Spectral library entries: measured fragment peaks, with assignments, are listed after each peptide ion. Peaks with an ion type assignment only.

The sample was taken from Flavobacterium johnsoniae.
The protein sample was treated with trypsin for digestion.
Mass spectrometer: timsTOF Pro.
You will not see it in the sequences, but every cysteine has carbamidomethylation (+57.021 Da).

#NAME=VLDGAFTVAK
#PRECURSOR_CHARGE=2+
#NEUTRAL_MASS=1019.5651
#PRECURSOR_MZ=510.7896
808.418/100 (y(8))
921.503/16 (y(9))
693.391/14 (y(7))
418.265/10 (y(4))
400.251/6 (y(4)-H2O)
218.149/5 (y(2))
END
How sure: very high, 99%

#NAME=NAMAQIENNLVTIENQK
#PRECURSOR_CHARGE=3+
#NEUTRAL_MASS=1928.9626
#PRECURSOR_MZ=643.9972
732.390/100 (y(6))
831.455/58 (y(7))
986.437/26 (b(9))
631.343/17 (y(5))
518.260/12 (y(4))
317.124/12 (b(3))
499.197/10 (b(5)-NH3)
389.215/10 (y(3))
629.300/10 (b(6))
758.357/10 (b(7))
969.420/8 (b(9)-NH3)
741.322/7 (b(7)-NH3)
944.541/7 (y(8))
314.207/6 (internal LVT)
471.222/5 (internal IENN)
END
How sure: very high, 99%